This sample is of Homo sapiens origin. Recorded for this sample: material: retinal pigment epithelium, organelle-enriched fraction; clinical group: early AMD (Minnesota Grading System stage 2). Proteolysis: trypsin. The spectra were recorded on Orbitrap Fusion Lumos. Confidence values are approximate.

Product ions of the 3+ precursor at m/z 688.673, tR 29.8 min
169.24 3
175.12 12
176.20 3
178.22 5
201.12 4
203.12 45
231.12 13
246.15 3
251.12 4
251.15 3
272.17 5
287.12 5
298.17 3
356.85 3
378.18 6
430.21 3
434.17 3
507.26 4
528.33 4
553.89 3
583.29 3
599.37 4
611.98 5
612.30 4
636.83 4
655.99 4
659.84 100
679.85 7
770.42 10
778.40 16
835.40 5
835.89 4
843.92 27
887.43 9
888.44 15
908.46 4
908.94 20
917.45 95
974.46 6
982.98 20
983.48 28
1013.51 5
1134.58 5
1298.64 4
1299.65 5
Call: VMFMTRPTSNEGNAQKPR
P(correct): 0.99
Next best: none
Mods: none | Elemental formula: C86H142N28O27S2 | Calculated monoisotopic mass: 2063.0041 Da | Matched intensity: 63% | Cleavages seen: 12 of 17 | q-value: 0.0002 | Source protein: Neuronal acetylcholine receptor subunit alpha-3 (CHRNA3, P32297) | Protein's organism: Homo sapiens | Stretches of unproven order: T5-R6, P7-S9, G12-N13, Q15-K16
Peak annotations: 175.12: y1 | 203.12: a2 | 231.12: b2 | 272.17: y2 | 378.18: b3 | 507.26: y9++ | 528.33: y4 | 583.29: b10++ | 599.37: y5 | 770.42: y7 | 778.40: y14++ | 835.40: y15-NH3++ | 843.92: y15++ | 908.46: y16-H2O++ | 908.94: y16-NH3++ | 917.45: y16++ | 974.46: y17-NH3++ | 982.98: y17++ | 983.48: y17++ isotope | 1013.51: y9 | 1298.64: y12 | 1299.65: y12 isotope